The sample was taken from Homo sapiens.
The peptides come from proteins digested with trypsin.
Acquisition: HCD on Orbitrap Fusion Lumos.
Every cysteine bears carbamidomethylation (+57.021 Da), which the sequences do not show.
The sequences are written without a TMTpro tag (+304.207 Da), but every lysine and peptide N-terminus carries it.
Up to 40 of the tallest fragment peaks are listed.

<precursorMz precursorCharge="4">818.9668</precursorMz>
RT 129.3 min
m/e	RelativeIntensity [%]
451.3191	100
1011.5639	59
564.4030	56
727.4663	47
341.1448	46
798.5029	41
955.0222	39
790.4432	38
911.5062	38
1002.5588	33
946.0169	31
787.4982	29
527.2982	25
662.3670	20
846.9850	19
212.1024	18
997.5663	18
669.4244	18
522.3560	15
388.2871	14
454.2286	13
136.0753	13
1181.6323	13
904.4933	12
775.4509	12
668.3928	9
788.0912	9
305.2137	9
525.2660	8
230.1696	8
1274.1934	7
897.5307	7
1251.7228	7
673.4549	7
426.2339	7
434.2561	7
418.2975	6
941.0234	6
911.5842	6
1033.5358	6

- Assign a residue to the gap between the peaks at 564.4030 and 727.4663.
  With a residue mass of 163.0633, tyrosine (Y) matches the gap of 163.0633.

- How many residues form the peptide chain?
  Residues: 20.

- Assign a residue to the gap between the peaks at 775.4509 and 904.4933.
  The residue mass of glutamate (E) is 129.0426, which matches the gap of 129.0424.

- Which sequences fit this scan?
  ELDLEENKLESLPNEIAYLK
Estimated probability: 0.99

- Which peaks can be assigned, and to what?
  - imm. Y, 136.08
- int(PN), 212.10
- intact tag, 305.21
- int(PNE), 341.14
- b1, 434.26
- y1, 451.32
- int(LPNE), 454.23
- int(PNEIA), 525.27
- y2, 564.40
- b3, 662.37
- y3, 727.47
- b4, 775.45
- b8++, 790.44
- y4, 798.50
- b9++, 846.99
- b5, 904.49
- b10++, 911.51
- y5, 911.58
- b11-H2O++, 946.02
- b11++, 955.02
- b12-H2O++, 1002.56
- b12++, 1011.56
- b6, 1033.54
- b15++, 1181.63
- y8, 1251.72